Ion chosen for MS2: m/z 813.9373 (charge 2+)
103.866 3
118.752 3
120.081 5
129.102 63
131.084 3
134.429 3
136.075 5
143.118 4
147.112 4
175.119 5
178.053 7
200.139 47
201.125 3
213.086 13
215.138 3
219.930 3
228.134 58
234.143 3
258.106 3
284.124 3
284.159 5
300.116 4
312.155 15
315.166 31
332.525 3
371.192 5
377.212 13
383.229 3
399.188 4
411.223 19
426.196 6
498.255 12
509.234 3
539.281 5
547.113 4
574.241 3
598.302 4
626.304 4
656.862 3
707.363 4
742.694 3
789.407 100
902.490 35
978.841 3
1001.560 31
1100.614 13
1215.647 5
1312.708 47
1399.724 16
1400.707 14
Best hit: (cam)-VASPDVVIPTVDTTR (prob. 60%)
Peak assignments:
ion	m/z
a1	129.10
y1	175.12
a2	200.14
internal TV	201.13
internal PD	213.09
b2	228.13
internal SPD	300.12
internal PDV	312.16
b3	315.17
y3	377.21
internal SPDV	399.19
internal PDVV	411.22
b5-18	509.23
b6	626.30
y12^2	656.86
b7-18	707.36
y7	789.41
y8	902.49
y9	1001.56
y10	1100.61
y11	1215.65
y12	1312.71
y13	1399.72

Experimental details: Species listed for the study: Dictyostelium discoideum and Salmonella enterica subsp. enterica serovar Typhimurium str. 14028S. Conditions of this sample: fraction: gel slice 1. The sample was digested using trypsin. Peptides were fragmented with HCD and the spectra were recorded on Q Exactive.